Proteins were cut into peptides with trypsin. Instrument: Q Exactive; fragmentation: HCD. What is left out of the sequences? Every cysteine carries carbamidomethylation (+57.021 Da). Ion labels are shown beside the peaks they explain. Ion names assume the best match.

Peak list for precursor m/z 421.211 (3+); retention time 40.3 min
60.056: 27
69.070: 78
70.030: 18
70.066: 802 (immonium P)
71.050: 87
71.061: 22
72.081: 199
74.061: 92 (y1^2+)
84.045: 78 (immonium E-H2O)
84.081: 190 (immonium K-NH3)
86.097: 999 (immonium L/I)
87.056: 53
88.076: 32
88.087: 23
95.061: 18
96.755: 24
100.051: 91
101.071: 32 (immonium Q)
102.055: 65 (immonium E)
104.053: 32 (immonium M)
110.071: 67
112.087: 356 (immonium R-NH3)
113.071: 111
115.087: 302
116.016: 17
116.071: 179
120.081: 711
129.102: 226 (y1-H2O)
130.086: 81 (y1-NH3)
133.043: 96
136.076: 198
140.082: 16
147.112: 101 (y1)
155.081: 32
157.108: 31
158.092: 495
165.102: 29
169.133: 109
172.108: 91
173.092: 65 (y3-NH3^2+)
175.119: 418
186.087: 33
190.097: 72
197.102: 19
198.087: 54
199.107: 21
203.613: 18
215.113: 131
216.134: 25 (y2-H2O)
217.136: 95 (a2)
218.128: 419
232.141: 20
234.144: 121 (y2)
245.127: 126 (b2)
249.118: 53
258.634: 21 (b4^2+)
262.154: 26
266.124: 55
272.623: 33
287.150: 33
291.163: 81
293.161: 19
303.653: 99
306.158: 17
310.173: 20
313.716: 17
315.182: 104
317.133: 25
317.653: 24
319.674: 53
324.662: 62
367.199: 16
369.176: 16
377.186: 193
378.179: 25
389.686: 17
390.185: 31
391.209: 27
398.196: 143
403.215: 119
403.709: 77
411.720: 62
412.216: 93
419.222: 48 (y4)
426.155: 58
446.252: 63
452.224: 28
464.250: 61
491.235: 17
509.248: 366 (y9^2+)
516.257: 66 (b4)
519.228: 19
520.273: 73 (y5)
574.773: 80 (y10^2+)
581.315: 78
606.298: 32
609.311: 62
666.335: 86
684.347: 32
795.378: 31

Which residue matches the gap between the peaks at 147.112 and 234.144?
The residue matching the gap of 87.032 is serine (S), residue mass 87.032.

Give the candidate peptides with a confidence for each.
IMRDPETGQSK (0.99)

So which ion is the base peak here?
What appears at m/z 86.097 is immonium L/I, namely the immonium ion of leucine or isoleucine.